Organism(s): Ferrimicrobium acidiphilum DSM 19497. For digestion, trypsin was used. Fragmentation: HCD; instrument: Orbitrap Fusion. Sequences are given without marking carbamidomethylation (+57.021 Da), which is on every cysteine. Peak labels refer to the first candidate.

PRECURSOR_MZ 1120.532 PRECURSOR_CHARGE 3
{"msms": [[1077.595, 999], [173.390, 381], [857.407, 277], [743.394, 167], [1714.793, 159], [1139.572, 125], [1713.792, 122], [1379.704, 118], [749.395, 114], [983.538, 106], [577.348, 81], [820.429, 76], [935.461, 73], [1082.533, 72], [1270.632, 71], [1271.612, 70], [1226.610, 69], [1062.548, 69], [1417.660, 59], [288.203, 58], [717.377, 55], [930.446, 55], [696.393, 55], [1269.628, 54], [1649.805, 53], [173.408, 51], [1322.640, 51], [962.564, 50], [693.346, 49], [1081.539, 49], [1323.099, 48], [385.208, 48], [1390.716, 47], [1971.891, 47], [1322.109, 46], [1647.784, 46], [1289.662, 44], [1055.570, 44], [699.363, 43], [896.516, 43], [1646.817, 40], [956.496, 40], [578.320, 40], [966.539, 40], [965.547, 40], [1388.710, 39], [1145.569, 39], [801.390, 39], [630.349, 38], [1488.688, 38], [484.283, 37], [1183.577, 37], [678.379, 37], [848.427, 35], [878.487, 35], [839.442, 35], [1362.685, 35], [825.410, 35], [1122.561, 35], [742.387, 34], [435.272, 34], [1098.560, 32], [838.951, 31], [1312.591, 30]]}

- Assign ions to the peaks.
  y2 +LR (288.203), y3 +F (435.272), y5 +AA (577.348), y7 +GD (749.395), y8 +A (820.429), y9 +N(+0.98) (935.461), y10 +F (1082.533), y11 +T (1183.577), y13 +M(+15.99)S (1417.660), y14 +A (1488.688), y16 +PQ (1713.792), y16++ (857.407), y18 +EE (1971.891), y25++ (1322.109), b7 (630.349), b8 +S (717.377), b11 +PAA (956.496), b12 +V (1055.570), b15 +TTM (1388.710), b17 +EE (1646.817), y16-CH4SO (1649.805), b5-H2O (484.283), b8-H2O (699.363), y16 13C (1714.793)

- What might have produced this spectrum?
  SLITSGASPAAVTTMEEPQAM(+15.99)STFN(+0.98)AGDAAFLR (prob. 99%)

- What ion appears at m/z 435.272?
  Assignment for m/z 435.272: y3, i.e. the last 3 residues (FLR), charge 1+.

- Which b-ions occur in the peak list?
  b7, b8, b11, b12, b15 and b17.